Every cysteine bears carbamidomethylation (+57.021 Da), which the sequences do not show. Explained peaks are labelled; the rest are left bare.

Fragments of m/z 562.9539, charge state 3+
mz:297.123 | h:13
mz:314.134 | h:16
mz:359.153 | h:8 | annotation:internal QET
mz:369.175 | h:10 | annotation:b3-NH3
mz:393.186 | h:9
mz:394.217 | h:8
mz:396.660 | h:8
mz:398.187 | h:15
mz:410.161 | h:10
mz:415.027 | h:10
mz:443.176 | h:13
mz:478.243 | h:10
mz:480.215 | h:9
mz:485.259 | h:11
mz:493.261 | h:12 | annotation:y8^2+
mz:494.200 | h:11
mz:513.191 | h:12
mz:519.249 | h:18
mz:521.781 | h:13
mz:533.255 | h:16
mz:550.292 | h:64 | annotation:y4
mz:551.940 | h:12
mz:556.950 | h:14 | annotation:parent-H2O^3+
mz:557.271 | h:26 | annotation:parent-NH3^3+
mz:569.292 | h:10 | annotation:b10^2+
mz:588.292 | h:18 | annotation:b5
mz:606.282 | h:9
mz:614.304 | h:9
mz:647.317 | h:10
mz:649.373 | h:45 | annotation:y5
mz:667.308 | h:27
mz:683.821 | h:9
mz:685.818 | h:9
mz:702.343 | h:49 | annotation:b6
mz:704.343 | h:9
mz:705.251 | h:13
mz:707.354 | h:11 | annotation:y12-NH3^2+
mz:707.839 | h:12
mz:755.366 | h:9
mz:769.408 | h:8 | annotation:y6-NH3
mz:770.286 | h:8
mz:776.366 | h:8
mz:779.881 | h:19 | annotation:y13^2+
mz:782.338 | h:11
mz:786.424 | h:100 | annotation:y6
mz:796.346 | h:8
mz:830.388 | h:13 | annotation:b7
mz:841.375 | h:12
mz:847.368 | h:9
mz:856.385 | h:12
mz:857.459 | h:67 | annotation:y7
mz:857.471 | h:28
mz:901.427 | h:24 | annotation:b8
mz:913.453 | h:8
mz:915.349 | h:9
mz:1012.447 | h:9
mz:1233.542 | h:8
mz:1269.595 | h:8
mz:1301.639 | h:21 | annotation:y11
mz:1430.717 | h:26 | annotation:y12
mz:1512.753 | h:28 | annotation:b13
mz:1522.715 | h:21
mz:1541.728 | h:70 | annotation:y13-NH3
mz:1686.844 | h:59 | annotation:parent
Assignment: KQETTNQAHVLFDR
Assignment confidence: confident, 99%
Not ruled out: n/a
Matched intensity: 59%; Bond coverage: 10 of 13; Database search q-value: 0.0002; Protein: [F-actin]-monooxygenase MICAL3 (Mical3, Q8CJ19); Protein's organism: Mus musculus

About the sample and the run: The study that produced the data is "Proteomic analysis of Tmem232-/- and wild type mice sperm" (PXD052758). Source species: Mus musculus. Sample conditions: material: sperm from caudal epididymis; time: 8 weeks old; multiplexed genotypes: Tmem232 knockout and wild type. Proteins were digested with trypsin. Instrument | timsTOF Pro. Charge deconvolution was applied to those fragments whose charge was readable.